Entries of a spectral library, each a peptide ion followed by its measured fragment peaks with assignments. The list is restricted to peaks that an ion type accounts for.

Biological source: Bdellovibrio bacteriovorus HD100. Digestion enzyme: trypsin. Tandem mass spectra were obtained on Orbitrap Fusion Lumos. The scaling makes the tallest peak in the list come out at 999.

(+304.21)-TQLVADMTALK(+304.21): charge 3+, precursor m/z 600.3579
286.140|50 VAD internal, 406.262|66 b1, 451.320|779 y1, 534.319|536 b2, 564.404|550 y2, 619.409|83 a3
635.440|299 y3, 647.405|999 b3, 736.490|141 y4, 746.473|362 b4, 817.513|155 b5, 932.536|405 b6
P(correct): 0.99

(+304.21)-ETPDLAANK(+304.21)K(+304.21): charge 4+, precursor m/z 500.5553
305.215|225 cleaved tag, 434.257|184 b1, 442.313|119 y2++, 451.320|999 y1, 490.823|54 y3-NH3++, 534.855|248 y4++
535.305|284 b2, 570.372|222 y5++, 747.384|760 b4, 860.466|85 b5
P(correct): 0.99

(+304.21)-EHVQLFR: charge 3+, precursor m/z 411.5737
110.071|433 imm H, 120.080|68 imm F, 175.119|155 y1, 214.155|30 QL-CO internal, 228.134|51 VQ internal, 242.149|27 QL internal
286.162|345 b2++, 305.160|104 y2-NH3, 305.214|67 cleaved tag, 322.187|100 y2, 335.696|31 b3++, 389.220|13 QLF internal
391.720|18 y6-NH3++, 399.725|99 b4++, 406.262|134 a1, 418.244|47 y3-NH3, 434.256|999 b1, 435.269|278 y3
543.320|113 a2, 545.318|88 y4-H2O, 546.302|172 y4-NH3, 563.329|600 y4, 571.315|423 b2, 645.373|16 y5-NH3
662.397|369 y5, 670.384|33 b3, 799.456|98 y6
P(correct): 0.99

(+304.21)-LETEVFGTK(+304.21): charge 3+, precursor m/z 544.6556
120.081|463 imm F, 205.097|40 FG internal, 267.682|44 y2-H2O++, 276.688|35 y2++, 296.193|186 y3-H2O++, 305.214|89 cleaved tag
369.727|79 y4-H2O++, 390.303|36 a1, 418.299|192 b1, 451.319|336 y1, 519.347|20 a2, 534.356|28 y2-H2O
547.340|238 b2, 552.367|225 y2, 591.378|217 y3-H2O, 609.389|461 y3, 620.393|27 a3, 630.377|159 b3-H2O
648.388|243 b3, 738.445|93 y4-H2O, 749.435|153 a4, 756.456|161 y4, 759.418|94 b4-H2O, 777.430|999 b4
848.505|51 a5, 858.490|24 b5-H2O, 876.500|238 b5, 1023.571|15 b6
P(correct): 0.99